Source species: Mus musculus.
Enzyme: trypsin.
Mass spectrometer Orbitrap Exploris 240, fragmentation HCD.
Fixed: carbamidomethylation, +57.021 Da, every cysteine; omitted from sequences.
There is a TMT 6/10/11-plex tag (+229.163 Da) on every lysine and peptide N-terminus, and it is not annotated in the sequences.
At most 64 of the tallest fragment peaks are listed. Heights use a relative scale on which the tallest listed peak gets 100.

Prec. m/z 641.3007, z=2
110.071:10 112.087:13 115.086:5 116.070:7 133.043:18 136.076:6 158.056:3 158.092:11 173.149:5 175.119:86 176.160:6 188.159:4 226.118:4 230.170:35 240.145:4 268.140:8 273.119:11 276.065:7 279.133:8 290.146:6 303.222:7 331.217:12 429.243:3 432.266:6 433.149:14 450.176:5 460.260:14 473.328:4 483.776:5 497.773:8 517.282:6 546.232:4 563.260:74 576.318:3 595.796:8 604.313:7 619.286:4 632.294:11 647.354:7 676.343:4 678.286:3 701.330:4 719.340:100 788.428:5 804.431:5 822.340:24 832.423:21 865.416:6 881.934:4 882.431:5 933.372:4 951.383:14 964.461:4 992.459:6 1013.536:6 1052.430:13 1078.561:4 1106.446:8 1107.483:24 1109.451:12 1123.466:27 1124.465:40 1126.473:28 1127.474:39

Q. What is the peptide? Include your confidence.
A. {"TEGSDLCDR": 0.99}

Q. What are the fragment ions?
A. 719.340 b5, 175.119 y1, 563.260 y4, 230.170 cleaved tag, 822.340 y7, 1107.483 b8, 832.423 b6, 133.043 imm(C(cam)), 951.383 y8, 433.149 y3-NH3, 460.260 b2, 112.087 imm(R-NH3), 331.217 b1, 632.294 parent-H2O++, 158.092 y1-NH3, 273.119 y2-NH3, 303.222 a1, 604.313 b4, 276.065 int. CD, 992.459 b7, 432.266 a2, 517.282 b3, 290.146 y2, 804.431 a6, 450.176 y3, 701.330 b5-H2O, 933.372 y8-H2O, 964.461 a7, 546.232 y4-NH3, 678.286 y5, 576.318 a4

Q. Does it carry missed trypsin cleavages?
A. No missed cleavages.

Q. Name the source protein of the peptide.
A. Dolichyl-diphosphooligosaccharide--protein glycosyltransferase subunit 1 (Rpn1, Q91YQ5), residues 540 to 548.

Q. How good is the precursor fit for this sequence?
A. That is an error of -0.1 ppm, since the calculated m/z is 641.3008.